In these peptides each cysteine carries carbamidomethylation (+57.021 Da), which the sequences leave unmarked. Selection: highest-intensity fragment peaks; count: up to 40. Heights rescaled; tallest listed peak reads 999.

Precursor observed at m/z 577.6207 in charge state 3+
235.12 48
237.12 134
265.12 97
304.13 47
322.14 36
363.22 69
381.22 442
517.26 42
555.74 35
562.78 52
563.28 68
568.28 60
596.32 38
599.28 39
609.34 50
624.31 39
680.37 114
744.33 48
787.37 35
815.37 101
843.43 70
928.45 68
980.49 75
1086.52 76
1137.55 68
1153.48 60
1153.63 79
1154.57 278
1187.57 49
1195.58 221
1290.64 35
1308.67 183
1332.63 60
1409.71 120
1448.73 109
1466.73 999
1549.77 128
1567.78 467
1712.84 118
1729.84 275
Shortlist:
- YTGTIASGHYAIDPHK (0.99)
Molecular formula: C78H115N21O24 | Mass error: -1.2 ppm | Explained intensity: 70% | Backbone bonds with an ion: 11 of 15 | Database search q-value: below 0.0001 | Protein's organism: Akkermansia muciniphila | Residues the ladder does not order: S7-G8, I12-D13, P14-K16
Fragment annotation:
235.12 48 int. PH
237.12 134 a2
265.12 97 b2
304.13 47 b3-H2O
322.14 36 b3
363.22 69 y3-H2O
381.22 442 y3
517.26 42 unknown
555.74 35 unknown
562.78 52 y10^2
563.28 68 y10^2 iso1
568.28 60 unknown
596.32 38 unknown
599.28 39 unknown
609.34 50 y5
624.31 39 unknown
680.37 114 y6
744.33 48 unknown
787.37 35 unknown
815.37 101 unknown
843.43 70 y7
928.45 68 unknown
980.49 75 y8
1086.52 76 unknown
1137.55 68 unknown
1153.48 60 unknown
1153.63 79 unknown
1154.57 278 unknown
1187.57 49 unknown
1195.58 221 y11
1290.64 35 unknown
1308.67 183 y12
1332.63 60 b13-H2O
1409.71 120 y13
1448.73 109 y14-H2O
1466.73 999 y14
1549.77 128 y15-H2O
1567.78 467 y15
1712.84 118 unknown
1729.84 275 unknown

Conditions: The sample was obtained from Akkermansia muciniphila ATCC BAA-835. The sample: strain: ATCC BAA-835; treatment: monoculture; medium: BHI base medium; material: cell pellet; time: 24 h. Digestion protease: trypsin. For these measurements the instrument was timsTOF Pro.